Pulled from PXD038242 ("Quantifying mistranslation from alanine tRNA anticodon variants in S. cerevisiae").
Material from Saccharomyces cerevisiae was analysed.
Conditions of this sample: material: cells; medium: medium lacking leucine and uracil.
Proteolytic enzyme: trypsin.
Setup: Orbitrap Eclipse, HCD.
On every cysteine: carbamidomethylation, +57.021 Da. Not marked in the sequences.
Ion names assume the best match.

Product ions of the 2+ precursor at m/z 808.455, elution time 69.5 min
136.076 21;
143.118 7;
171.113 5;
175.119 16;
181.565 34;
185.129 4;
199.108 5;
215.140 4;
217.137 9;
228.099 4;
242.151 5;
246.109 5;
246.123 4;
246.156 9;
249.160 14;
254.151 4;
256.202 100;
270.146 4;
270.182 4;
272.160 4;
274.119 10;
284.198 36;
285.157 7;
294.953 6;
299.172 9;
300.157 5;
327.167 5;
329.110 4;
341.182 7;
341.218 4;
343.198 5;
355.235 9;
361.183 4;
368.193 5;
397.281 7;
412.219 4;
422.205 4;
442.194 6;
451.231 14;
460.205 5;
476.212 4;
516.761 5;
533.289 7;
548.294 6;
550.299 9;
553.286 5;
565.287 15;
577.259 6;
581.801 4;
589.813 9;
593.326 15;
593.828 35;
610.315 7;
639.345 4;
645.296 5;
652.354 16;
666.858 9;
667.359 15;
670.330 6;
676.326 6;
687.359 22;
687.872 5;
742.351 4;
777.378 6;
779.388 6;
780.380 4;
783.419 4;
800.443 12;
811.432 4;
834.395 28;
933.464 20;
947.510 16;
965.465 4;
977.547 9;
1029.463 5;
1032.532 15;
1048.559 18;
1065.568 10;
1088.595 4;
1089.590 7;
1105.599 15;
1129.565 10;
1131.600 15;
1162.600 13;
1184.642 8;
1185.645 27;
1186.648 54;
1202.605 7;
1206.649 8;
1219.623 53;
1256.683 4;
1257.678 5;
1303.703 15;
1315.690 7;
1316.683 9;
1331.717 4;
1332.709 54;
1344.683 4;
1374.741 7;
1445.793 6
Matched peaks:
175.119: y1
451.231: y3
550.299: y4
687.359: y5
800.443: y6
947.510: y7
1048.559: y8
1162.600: y9
581.801: y9^2
1219.623: y10
610.315: y10^2
1332.709: y11
666.858: y11^2
1445.793: y12
284.198: b2
397.281: b3
670.330: y5-NH3
783.419: y6-NH3
1202.605: y10-NH3
1315.690: y11-NH3
143.118: a1
256.202: a2
285.157: internal IGN
667.359: y11^2 isotope
1316.683: y11-NH3 isotope
Proposed sequence: K(+42.01)IIGNTFIHVFER (prob. 99%)
Molecular formula: C76H118N20O19
Share of listed intensity explained: 40%
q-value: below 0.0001
Source protein: GMP synthase [glutamine-hydrolyzing] (GUA1, P38625)
Residues: 305-317
Protein's organism: Saccharomyces cerevisiae
Measured neutral mass: 1614.895 Da